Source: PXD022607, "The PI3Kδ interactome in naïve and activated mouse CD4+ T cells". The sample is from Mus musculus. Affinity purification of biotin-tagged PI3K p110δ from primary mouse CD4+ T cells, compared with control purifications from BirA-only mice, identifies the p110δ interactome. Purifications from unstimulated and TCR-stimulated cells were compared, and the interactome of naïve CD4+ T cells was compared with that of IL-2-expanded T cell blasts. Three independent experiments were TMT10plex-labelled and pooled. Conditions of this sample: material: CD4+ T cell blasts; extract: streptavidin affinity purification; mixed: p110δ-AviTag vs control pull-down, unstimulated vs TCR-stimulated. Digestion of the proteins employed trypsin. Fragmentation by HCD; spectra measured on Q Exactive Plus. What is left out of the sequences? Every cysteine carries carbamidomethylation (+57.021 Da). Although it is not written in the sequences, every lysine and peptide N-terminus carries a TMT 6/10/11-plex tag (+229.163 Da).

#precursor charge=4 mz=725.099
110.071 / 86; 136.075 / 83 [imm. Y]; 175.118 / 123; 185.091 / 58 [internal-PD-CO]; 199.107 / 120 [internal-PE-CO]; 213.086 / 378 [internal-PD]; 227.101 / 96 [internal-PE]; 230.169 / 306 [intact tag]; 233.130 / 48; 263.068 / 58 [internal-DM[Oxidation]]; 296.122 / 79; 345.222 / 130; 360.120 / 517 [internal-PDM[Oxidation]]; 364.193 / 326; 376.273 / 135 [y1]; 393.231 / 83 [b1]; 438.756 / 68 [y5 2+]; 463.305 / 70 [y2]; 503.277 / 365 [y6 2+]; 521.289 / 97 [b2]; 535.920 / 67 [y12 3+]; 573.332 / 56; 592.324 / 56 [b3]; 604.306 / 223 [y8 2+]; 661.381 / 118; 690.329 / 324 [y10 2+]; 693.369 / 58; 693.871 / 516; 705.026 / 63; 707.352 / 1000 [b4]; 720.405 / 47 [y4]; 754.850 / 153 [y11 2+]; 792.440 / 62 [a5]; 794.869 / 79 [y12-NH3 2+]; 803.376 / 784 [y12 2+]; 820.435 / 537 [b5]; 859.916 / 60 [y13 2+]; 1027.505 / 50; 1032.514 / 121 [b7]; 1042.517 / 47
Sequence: YQADIPDM[Oxidation]LPEGDSDEREQSK - very strong, 99%
Molecular formula: C116[13C]8H195N29[15N]2O46S; Cleavages seen: 16 of 20; Protein: Metastasis-associated protein MTA3 (Mta3, Q3UII8); Protein's organism: Mus musculus; Precursor neutral mass: 2896.367 Da